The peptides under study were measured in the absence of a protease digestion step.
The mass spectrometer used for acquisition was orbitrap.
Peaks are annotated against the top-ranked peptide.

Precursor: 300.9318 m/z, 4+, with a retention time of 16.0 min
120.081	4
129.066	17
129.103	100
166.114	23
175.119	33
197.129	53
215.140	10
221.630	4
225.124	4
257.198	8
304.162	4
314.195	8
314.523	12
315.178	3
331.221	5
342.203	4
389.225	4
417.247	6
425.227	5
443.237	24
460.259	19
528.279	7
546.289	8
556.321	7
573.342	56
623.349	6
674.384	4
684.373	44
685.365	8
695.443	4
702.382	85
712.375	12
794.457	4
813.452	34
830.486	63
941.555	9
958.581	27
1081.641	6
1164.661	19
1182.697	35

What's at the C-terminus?
Arginine, i.e. R.

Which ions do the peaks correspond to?
166.114 (y2++), 175.119 (y1), 215.140 (a2), 221.630 (y3-H2O++), 225.124 (b2-H2O), 257.198 (internal KK), 314.195 (y2-NH3), 331.221 (y2), 443.237 (y3-NH3), 460.259 (y3), 528.279 (internal EIER), 556.321 (y4-NH3), 685.365 (y5-NH3), 813.452 (y6-NH3), 830.486 (y6), 941.555 (y7-NH3), 958.581 (y7)

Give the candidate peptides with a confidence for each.
1. EIKKEIERR (99%)

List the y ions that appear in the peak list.
y1, y2, y3, y6 and y7.

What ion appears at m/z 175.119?
The peak at m/z 175.119 is assigned to y1, which represents the last residue (R), charge 1+.